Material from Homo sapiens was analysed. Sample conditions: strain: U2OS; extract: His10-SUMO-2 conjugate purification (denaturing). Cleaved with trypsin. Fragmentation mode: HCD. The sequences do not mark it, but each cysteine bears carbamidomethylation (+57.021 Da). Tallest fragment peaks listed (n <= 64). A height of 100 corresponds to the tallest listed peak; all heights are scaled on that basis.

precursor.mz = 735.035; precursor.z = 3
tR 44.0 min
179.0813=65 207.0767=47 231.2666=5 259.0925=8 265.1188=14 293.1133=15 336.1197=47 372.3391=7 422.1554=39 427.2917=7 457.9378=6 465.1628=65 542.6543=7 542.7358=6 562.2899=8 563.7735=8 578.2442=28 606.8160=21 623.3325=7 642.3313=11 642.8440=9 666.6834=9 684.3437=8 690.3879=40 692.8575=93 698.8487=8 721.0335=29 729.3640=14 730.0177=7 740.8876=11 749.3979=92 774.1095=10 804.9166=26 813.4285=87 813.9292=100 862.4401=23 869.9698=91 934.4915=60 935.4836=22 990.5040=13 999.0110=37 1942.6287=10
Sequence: (carb)-YEELQITAGRHGDSVRNSK
Chance of being right: 99%
Modified residues: carbamylation on the N-terminus
Theoretical neutral mass: 2202.0778 Da
Taxon: Homo sapiens
Precursor neutral mass: 2202.083 Da
Residues the ladder does not order: G9-H11, G12-D13, S14-K19
Fragment annotation:
ion	m/z
y6	690.3879
y8 +GD	862.4401
y11²⁺ +GRH	606.8160
y12²⁺ +A	642.3313
y13²⁺ +T	692.8575
y14²⁺ +I	749.3979
y15²⁺ +Q	813.4285
y16²⁺ +L	869.9698
y17²⁺ +E	934.4915
y17³⁺	623.3325
y18²⁺ +E	999.0110
b1 +(carb)-Y	207.0767
b2 +E	336.1197
b3 +E	465.1628
b4 +L	578.2442
y13-NH3²⁺	684.3437
y14-NH3²⁺	740.8876
y15-NH3²⁺	804.9166
y18-NH3²⁺	990.5040
a1	179.0813
precursor-NH3³⁺	729.3640
internal-EE	259.0925
y15²⁺ iso1	813.9292